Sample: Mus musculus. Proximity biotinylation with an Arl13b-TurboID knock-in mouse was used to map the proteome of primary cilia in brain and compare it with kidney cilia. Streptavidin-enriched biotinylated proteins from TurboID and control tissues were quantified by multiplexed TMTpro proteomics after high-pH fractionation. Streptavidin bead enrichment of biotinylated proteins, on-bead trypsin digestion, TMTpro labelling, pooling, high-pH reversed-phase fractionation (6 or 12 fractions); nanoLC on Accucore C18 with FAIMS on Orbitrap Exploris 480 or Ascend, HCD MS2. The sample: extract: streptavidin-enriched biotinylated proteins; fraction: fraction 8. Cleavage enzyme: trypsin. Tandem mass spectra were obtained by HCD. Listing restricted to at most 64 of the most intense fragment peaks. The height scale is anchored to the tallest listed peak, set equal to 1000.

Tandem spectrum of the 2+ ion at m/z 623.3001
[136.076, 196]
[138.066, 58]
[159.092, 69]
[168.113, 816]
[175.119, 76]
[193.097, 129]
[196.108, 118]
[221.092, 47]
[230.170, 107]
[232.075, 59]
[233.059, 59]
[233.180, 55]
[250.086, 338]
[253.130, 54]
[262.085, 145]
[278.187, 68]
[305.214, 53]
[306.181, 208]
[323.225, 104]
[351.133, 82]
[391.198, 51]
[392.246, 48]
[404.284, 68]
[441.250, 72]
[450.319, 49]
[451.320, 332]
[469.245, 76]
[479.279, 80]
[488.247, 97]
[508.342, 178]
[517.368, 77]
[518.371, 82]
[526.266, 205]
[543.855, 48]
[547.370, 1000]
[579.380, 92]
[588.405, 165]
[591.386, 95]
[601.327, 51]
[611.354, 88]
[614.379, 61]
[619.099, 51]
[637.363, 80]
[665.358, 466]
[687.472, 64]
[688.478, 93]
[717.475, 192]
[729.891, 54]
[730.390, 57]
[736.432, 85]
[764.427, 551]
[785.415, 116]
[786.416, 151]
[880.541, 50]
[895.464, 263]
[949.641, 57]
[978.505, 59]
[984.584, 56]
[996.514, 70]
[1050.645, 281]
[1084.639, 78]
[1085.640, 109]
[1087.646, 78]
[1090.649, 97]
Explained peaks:
y2	250.086
y3	351.133
b1	392.246
b2	479.279
b3	665.358
b4	764.427
b5	895.464
b6	996.514
y2-18	232.075
b6-18	978.505
a3	637.363
a4	736.432
immonium W	159.092
cleaved tag	305.214
Best candidate: [+304.2071]-SSWVMTC[+57.0215]A
Reliability: confident
Modified residues: a TMTpro tag on the N-terminus and carbamidomethylation on C7; Chemical formula: C47[13C]7H85N11[15N]2O16S2; Calculated mass: 1244.5854 Da; Intensity explained: 26%; Bonds covered: 6 of 7; Specificity: one end was not made by the enzyme